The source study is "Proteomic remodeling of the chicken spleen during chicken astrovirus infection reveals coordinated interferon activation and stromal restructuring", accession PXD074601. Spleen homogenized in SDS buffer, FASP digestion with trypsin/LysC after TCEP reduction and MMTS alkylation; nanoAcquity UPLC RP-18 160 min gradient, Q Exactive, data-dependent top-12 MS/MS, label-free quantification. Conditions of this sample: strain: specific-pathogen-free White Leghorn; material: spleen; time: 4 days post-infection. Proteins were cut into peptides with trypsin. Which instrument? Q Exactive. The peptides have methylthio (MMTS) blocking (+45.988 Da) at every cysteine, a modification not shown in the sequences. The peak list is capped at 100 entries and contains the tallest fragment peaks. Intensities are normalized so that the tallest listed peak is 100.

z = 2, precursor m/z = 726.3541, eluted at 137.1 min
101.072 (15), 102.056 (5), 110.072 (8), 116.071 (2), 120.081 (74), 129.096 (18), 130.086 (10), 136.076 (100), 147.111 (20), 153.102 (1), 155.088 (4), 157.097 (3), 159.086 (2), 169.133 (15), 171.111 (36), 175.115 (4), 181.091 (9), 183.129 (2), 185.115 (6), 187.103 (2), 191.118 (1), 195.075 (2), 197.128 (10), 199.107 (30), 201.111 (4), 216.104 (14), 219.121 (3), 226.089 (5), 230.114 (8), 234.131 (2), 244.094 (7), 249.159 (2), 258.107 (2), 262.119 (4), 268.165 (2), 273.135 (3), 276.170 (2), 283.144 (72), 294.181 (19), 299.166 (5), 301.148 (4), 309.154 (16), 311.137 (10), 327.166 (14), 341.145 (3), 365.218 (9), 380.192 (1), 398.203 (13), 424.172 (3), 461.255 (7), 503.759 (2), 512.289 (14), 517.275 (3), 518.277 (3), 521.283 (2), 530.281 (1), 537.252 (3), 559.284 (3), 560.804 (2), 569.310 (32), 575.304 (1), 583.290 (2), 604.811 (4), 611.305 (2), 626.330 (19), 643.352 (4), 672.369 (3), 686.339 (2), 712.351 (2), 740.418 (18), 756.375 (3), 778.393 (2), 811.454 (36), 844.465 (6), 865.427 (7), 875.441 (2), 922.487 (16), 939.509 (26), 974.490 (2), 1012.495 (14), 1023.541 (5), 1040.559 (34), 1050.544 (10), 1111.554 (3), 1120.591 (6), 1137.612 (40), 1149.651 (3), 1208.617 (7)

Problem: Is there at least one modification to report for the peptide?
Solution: None.

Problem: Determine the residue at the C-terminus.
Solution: K (lysine).

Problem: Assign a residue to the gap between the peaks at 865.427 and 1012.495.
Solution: Gap 147.068: phenylalanine (F), residue mass 147.068.

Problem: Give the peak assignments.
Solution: 147.111 -> y1 | 424.172 -> y3 | 537.252 -> y4 | 778.393 -> y6 | 865.427 -> y7 | 1012.495 -> y8 | 1111.554 -> y9 | 1208.617 -> y10 | 604.811 -> y10++ | 244.094 -> b2 | 341.145 -> b3 | 130.086 -> y1-NH3 | 101.072 -> immonium Q | 102.056 -> immonium E | 120.081 -> immonium F

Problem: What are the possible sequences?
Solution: {"NEPVFSQLLQCK": 0.99}

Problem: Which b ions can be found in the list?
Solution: b2 and b3.

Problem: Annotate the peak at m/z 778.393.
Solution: What appears at m/z 778.393 is y6, namely the last 6 residues (QLLQCK), charge 1+.

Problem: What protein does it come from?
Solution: Ankyrin repeat and FYVE domain containing 1 (ANKFY1, A0A8V1AMB3), residues 379 to 390.

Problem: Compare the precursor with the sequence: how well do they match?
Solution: The theoretical m/z is 726.3547, which gives an error of -0.8 ppm.